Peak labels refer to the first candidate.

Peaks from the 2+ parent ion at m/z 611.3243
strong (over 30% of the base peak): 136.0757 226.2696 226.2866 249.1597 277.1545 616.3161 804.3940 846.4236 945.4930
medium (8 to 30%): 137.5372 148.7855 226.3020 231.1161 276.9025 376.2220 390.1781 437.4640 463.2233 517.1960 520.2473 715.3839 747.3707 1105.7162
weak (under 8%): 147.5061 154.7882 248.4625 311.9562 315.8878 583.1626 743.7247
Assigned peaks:
mz,ion
616.32,y5+
715.38,y6+ +V
846.42,y7+ +M
945.49,y8+ +V
277.15,b2+ +YL
376.22,b3+ +V
249.16,a2+
231.12,int(VM)
136.08,immonium Y
Call: YLVMVQQNAR - 0.90
Mods: none | Explained intensity: 47% | Cleavages seen: 4 of 9 | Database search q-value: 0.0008 | Order taken from the database: Y1-L2, Q6-R10

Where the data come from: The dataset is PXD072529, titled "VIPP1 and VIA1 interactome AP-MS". Species listed for the study: Synechocystis sp. PCC 6803 and Chlamydomonas reinhardtii. Digitonin lysis, anti-VIPP1 (Protein A Dynabeads) or anti-FLAG M2 immunoprecipitation, SDS-PAGE, in-gel reduction, alkylation and trypsin digestion; nano-LC C18 with Orbitrap Exploris 480 FAIMS DDA or Orbitrap Astral DIA. The peptides come from proteins digested with trypsin. Fragmented by HCD.